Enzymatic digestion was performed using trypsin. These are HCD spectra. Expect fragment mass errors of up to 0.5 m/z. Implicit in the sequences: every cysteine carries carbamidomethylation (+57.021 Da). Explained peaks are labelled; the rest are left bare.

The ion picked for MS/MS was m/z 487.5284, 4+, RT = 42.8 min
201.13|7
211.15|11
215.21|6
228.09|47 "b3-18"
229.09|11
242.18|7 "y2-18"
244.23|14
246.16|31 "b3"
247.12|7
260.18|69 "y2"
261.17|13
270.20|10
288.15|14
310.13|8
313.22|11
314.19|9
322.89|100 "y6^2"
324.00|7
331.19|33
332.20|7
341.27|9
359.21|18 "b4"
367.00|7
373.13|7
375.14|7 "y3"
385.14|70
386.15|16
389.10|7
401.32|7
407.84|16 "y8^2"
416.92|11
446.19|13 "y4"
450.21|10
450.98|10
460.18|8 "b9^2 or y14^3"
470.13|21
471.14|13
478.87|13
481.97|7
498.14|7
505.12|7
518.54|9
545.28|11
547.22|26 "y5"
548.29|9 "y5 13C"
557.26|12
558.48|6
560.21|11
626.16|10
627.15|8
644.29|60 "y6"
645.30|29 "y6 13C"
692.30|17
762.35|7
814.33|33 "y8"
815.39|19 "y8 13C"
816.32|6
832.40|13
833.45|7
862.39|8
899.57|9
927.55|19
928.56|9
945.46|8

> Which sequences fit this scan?
  STGLPLVLHGGTGIPTADIK - very strong, 99%

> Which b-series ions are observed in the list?
b3 and b4.